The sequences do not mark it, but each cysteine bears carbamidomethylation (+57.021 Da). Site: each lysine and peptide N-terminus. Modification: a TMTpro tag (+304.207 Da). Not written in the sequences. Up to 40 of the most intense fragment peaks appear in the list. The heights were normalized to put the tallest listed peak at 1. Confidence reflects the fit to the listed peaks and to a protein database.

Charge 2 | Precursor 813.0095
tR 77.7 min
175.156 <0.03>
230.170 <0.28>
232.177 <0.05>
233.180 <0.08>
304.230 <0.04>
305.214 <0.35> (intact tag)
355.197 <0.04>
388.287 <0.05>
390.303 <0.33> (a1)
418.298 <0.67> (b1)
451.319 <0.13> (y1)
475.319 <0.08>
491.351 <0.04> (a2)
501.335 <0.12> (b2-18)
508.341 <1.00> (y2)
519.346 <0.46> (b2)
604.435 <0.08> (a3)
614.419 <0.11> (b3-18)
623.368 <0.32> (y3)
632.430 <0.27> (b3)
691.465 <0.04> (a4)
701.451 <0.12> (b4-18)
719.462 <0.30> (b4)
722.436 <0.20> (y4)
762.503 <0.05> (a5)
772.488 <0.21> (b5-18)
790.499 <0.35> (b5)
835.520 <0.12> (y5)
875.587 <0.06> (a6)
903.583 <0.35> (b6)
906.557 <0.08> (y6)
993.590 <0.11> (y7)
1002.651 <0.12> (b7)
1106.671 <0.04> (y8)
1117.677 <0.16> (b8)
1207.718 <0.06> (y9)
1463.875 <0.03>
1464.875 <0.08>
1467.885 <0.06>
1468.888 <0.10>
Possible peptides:
1) LTLSALVDGK [confident]
Mods: only the fixed ones; Molecular formula: C61[13C]14H131N13[15N]4O21; Precursor error: -0.7 ppm; Backbone bonds with an ion: 9 of 9; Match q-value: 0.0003; Stretches of unproven order: none

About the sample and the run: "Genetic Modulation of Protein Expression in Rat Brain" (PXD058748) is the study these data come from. Species sampled: Rattus norvegicus. Experimental condition: material: whole brain. Proteolysis: trypsin. Acquisition: HCD on Orbitrap Fusion.